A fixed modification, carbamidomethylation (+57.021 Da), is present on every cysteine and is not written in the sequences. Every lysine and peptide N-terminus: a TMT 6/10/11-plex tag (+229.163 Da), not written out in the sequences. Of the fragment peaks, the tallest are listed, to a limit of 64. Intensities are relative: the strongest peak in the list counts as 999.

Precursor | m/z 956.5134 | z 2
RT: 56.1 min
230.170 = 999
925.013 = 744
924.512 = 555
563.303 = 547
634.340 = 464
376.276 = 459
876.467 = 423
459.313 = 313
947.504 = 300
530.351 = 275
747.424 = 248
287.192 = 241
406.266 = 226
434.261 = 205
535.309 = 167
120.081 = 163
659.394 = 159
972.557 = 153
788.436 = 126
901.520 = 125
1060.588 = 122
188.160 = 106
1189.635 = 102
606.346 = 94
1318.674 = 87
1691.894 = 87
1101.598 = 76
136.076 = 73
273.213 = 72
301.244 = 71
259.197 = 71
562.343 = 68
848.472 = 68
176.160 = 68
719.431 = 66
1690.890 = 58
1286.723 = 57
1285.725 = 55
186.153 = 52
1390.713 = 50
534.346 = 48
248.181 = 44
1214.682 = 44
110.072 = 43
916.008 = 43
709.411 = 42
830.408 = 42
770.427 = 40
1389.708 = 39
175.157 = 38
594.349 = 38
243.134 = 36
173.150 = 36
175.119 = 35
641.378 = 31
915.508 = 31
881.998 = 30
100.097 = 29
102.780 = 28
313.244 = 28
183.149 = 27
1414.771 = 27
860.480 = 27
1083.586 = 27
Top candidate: GFEALEALEEAM[Oxidation]K
Confidence in the match: 99%
Modifications: oxidation on M12 | Formula: C79[13C]8H140N16[15N]2O27S | Calculated mass: 1911.0065 Da | Error: +3.0 ppm | Intensity explained: 86% | Cleavages seen: 12 of 12 | Source protein: Protein mono-ADP-ribosyltransferase PARP3 (Parp3, Q3ULW8) | Order not shown by the fragments: none
Peak labels: 230.17: whole tag | 925.01: precursor-CH4SO 2+ 13C | 924.51: precursor-CH4SO 2+ | 563.30: b3 | 634.34: b4 | 376.28: y1 | 876.47: b6 | 459.31: y2-CH4SO | 947.50: b7 | 530.35: y3-CH4SO | 747.42: b5 | 287.19: b1 | 406.27: a2 | 434.26: b2 | 535.31: a3 | 120.08: F immonium | 659.39: y4-CH4SO | 972.56: y7-CH4SO | 788.44: y5-CH4SO | 901.52: y6-CH4SO | 1060.59: b8 | 1189.64: b9 | 606.35: a4 | 1318.67: b10 | 1101.60: y8-CH4SO | 259.20: a1 | 848.47: a6 | 719.43: a5 | 1286.72: y10-CH4SO 13C | 1285.73: y10-CH4SO | 1390.71: b11 13C | 1214.68: y9-CH4SO | 1389.71: b11 | 594.35: y3 | 243.13: internal LE | 1414.77: y11-CH4SO

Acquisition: Taxon: Mus musculus. Conditions of this sample: strain: C57BL/6 background; material: tibialis anterior muscle; health: mixed: healthy and Duchenne muscular dystrophy models; multiplexed genotypes: wild type, mdx, mdx52 (3 mice each); fraction: IEF fraction 27. The protease used was trypsin. Peptides were fragmented with HCD and the spectra were recorded on Q Exactive.